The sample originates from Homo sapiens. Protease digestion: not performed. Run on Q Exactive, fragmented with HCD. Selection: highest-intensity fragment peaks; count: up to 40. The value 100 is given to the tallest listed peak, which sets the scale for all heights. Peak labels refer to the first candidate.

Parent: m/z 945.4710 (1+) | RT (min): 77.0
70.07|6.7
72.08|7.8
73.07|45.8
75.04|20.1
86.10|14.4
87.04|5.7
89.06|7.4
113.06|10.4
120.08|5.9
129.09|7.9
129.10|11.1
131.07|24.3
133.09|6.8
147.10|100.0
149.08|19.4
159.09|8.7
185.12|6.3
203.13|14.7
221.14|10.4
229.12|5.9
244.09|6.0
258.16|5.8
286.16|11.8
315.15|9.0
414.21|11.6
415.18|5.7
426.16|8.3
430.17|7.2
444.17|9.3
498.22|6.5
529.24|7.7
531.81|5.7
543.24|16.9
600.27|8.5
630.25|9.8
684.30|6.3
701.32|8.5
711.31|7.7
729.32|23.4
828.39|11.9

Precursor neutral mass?
(m/z − 1.00728) × 1 = 944.464 Da.

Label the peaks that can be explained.
- 229.12: b2
- 415.18: b4
- 543.24: b6
- 729.32: b7
- 828.39: b8
- 711.31: b7-H2O
- 701.32: a7
- 72.08: V immonium
- 159.09: W immonium

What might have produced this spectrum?
VEADGAWVV (0.98)

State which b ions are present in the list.
b2, b4, b6, b7 and b8.

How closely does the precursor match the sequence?
The calculated value is m/z 945.4676, and the resulting error is +3.6 ppm.

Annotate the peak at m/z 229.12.
The peak at m/z 229.12 is the ion b2, which here means the first 2 residues (VE), charge 1+.

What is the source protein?
Serine/threonine-protein kinase 38-like (STK38L, Q9Y2H1), residues 143 to 151.